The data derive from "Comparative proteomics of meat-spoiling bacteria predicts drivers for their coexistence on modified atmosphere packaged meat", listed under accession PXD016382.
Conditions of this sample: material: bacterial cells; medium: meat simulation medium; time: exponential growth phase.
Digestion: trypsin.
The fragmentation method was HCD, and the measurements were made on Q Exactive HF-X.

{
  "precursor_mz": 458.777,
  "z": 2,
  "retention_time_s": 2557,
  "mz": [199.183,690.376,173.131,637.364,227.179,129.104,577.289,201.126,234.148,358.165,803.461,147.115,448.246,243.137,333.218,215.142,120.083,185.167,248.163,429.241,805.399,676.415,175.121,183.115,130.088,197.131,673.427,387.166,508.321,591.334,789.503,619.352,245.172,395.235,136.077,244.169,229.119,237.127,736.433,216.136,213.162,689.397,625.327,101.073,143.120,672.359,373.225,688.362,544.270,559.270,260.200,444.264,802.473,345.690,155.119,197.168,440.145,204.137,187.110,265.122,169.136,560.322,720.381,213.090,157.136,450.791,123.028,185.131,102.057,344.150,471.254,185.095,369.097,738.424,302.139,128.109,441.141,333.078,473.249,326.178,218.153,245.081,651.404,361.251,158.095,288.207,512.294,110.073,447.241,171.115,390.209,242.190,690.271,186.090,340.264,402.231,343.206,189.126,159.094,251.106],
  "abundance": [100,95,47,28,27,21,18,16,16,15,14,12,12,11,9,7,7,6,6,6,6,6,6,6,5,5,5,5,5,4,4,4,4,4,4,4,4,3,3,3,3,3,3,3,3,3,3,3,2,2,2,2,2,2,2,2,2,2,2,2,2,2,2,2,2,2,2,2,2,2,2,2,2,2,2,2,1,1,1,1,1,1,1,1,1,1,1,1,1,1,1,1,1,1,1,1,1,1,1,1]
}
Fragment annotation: 147.115 = y1, 234.148 = y2, 333.218 = y3, 448.246 = y4, 577.289 = y5, 690.376 = y6, 345.690 = y6(2+), 803.461 = y7, 402.231 = y7(2+), 227.179 = b2, 340.264 = b3, 129.104 = y1-18, 130.088 = y1-17, 216.136 = y2-18, 672.359 = y6-18, 199.183 = a2, 187.110 = int VS, 215.142 = int LE-28, 243.137 = int LE, 245.081 = int ED, 302.139 = int DVS, 344.150 = int EDV, 358.165 = int LED, 471.254 = int ILED, 102.057 = immonium E
First choice: LILEDVSK
Confidence: 99%
Calculated mass: 915.5277 Da
Species: Carnobacterium maltaromaticum
Observed mass: 915.539 Da